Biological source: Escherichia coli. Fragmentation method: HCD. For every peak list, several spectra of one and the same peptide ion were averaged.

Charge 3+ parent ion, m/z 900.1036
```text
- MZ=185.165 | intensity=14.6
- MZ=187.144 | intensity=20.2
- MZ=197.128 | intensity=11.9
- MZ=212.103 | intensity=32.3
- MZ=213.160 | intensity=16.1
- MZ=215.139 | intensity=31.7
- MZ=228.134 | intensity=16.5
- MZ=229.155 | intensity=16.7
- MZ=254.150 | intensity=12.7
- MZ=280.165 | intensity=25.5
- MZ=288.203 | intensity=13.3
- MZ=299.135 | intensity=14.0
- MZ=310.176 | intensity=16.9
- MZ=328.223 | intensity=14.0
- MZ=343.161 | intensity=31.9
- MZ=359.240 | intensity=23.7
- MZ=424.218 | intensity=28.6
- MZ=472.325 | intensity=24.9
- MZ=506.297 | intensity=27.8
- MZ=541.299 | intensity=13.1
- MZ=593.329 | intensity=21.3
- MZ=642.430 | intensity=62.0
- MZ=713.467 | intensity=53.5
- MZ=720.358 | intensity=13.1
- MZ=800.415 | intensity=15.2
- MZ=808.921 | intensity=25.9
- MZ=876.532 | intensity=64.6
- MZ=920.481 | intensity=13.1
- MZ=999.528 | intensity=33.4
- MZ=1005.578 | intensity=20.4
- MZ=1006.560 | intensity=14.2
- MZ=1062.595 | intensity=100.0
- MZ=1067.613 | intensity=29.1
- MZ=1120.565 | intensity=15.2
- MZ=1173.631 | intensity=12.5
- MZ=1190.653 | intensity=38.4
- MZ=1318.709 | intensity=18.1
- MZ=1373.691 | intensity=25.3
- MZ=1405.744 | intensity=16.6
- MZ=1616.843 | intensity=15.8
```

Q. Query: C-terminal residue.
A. Arginine, i.e. R.

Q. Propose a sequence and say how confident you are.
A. LTGYDAVCMQPNSGAQGEYAGLLAIR
Certainty: confident, 99%

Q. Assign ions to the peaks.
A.
| m/z | ion |
|---|---|
| 288.203 | y2 |
| 359.240 | y3 |
| 472.325 | y4 |
| 642.430 | y6 |
| 713.467 | y7 |
| 876.532 | y8 |
| 1005.578 | y9 |
| 1062.595 | y10 |
| 1190.653 | y11 |
| 1318.709 | y13 |
| 1405.744 | y14 |
| 1616.843 | y16 |
| 808.921 | y16^2 |
| 215.139 | b2 |
| 720.358 | b7 |
| 1173.631 | y11-17 |
| 800.415 | y16-17^2 |
| 197.128 | b2-18 |
| 254.150 | b3-18 |
| 187.144 | a2 |
| 212.103 | internal PN |
| 299.135 | internal PNS |

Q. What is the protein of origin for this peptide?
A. Glycine dehydrogenase (decarboxylating) (gcvP, P33195), residues 559 to 584.

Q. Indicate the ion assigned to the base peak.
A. m/z 1062.595 = y10; the last 10 residues (GEYAGLLAIR), charge 1+.

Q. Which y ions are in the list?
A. y2, y3, y4, y6, y7, y8, y9, y10, y11, y13, y14 and y16.